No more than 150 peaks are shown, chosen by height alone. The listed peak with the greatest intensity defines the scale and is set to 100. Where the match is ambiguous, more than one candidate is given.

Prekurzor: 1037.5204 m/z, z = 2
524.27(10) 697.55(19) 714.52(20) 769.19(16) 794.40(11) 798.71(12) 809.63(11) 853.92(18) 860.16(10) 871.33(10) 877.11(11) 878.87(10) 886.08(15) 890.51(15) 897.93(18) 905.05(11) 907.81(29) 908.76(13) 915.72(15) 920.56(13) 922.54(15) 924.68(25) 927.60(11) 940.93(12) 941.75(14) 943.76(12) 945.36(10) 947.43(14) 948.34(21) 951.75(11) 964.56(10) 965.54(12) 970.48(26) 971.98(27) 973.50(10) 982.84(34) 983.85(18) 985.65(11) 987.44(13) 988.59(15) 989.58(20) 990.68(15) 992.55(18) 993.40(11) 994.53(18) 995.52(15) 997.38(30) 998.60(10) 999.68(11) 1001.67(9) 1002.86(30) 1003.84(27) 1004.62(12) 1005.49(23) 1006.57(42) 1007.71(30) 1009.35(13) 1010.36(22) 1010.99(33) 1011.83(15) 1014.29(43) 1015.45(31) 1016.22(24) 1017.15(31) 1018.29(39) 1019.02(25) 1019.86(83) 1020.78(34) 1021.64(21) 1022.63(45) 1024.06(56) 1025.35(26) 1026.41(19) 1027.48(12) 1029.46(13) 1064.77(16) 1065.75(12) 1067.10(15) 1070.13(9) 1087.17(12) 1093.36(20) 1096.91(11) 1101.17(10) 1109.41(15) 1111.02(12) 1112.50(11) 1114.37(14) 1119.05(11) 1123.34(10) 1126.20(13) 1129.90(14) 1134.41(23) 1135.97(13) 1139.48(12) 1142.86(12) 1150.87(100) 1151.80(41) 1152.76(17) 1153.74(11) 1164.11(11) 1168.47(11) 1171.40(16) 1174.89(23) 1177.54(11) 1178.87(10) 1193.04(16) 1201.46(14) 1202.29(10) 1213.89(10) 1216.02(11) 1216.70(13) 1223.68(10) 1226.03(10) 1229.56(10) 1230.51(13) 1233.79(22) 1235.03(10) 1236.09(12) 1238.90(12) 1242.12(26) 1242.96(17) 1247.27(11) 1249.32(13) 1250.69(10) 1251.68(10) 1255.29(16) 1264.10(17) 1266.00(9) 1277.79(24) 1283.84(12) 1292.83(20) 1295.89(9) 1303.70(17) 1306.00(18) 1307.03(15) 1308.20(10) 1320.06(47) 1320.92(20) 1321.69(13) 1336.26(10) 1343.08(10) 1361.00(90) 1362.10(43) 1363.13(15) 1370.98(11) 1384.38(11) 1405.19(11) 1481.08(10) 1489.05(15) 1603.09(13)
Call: MLNLNQPLPAGGTGDDAVYK (90%)
PTMs: none | Precursor mass error: +3.0 ppm | Share of listed intensity explained: 15% | Bonds covered: 5 of 19 | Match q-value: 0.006 | Order not fixed by the main ion series: M1-L4, P7-L8, P9-A10, G11-K20
Peak labels: 982.84 y10; 1150.87 y12; 1361.00 y14; 1489.05 y15; 1603.09 y16; 714.52 b6; 924.68 b8; 697.55 b6-17; 983.85 y10 M+1; 1151.80 y12 M+1; 1362.10 y14 M+1

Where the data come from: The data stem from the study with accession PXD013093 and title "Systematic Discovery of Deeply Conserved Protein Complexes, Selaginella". The analysed material came from Selaginella moellendorffii. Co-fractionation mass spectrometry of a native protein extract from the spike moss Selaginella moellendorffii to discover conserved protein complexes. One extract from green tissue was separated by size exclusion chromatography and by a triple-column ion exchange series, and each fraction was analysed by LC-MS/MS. The sample: run type: fraction series; material: green tissue; extract: native protein extract, size exclusion chromatography; fraction: SEC fraction 20. The sample was digested using trypsin. The instrument used was Orbitrap Fusion Lumos. Fragment tolerance: 0.5 m/z.